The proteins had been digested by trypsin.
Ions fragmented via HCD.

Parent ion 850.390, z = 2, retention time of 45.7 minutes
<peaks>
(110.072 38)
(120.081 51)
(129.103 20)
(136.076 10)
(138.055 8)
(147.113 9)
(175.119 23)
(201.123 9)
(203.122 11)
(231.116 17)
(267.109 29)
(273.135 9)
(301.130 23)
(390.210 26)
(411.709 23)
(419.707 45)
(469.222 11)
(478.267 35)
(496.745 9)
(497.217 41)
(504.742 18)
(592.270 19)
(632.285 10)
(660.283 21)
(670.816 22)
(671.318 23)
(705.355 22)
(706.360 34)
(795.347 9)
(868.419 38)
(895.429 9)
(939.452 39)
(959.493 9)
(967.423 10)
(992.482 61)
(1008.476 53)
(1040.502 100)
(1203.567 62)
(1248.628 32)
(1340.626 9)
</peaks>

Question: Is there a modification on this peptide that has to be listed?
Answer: No reportable modification.

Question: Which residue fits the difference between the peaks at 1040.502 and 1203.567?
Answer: Delta = 163.065; match: tyrosine (Y) (residue mass 163.063).

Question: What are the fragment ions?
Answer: y1 175.119, y3 390.210, y5 592.270, y6 705.355, y7 868.419, y8 939.452, y9 1040.502, y10 1203.567, y11 1340.626, y11(2+) 670.816, b2 231.116, b4 497.217, b5 660.283, a2 203.122, a4 469.222, a5 632.285, int(LS) 201.123, int(EH) 267.109, int(HY-CO) 273.135, int(HY) 301.130, imm H 110.072, imm Y 136.076, y11(2+) iso1 671.318

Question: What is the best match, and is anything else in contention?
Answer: MVEHYTAYLSDNTR (high)